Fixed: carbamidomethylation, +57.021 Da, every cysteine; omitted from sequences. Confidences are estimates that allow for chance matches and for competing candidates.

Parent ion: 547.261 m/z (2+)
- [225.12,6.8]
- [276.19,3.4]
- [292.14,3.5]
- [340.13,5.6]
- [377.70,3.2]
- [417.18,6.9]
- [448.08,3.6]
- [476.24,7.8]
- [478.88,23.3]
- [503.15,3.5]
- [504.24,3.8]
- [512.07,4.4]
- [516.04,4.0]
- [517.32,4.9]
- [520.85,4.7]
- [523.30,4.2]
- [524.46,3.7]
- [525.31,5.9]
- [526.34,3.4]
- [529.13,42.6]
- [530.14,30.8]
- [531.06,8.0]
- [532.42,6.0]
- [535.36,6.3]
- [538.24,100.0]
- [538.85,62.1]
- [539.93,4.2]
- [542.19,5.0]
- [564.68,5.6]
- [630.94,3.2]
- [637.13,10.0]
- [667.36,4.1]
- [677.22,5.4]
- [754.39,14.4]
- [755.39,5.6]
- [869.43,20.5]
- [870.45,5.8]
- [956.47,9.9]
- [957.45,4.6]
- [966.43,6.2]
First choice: HSDSHLNQR
Assignment confidence: secure, 99%
Mods: none
Formula: C43H68N18O16
Calculated monoisotopic mass: 1092.5061 Da
Share of listed intensity explained: 46%
Cleavages seen: 5 of 8
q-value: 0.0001
From protein: Inner membrane protein YbbJ (ybbJ, P0AAS3)
Species: Escherichia coli
Observed mass: 1092.507 Da
Order not shown by the fragments: H5-L6, N7-R9
Assignments: 417.18 y3, 667.36 y5, 754.39 y6, 377.70 y6^2, 869.43 y7, 956.47 y8, 478.88 y8^2, 225.12 b2, 340.13 b3, 677.22 b6, 538.24 p-H2O^2, 755.39 y6 isotope, 870.45 y7 isotope, 957.45 y8 isotope

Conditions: Sample organism: Escherichia coli. Conditions of this sample: method: C18 nanoLC, Orbitrap Fusion Lumos, positive mode, DDA CID. Protease: trypsin. These are CID spectra. Fragment m/z values are accurate only to about 0.5.